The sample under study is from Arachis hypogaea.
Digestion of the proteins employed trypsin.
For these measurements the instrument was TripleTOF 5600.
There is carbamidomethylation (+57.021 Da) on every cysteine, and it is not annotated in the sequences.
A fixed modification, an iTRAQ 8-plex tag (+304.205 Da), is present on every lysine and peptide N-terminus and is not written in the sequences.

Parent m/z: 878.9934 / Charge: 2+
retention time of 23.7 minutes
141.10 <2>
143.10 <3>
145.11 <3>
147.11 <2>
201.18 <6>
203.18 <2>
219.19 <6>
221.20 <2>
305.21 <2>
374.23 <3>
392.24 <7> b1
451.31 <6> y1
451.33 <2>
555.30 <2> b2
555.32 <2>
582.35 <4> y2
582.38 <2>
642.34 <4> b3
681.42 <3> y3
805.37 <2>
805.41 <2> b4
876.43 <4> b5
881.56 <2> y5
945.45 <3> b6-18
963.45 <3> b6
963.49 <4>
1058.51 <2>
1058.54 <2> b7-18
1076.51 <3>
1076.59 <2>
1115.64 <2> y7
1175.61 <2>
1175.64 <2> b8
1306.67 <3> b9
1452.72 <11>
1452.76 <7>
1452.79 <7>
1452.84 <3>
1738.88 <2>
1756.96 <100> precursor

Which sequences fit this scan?
SYSYASIVMK - 99%

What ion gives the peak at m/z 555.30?
It is b2 at m/z 555.30: the first 2 residues (SY), charge 1+.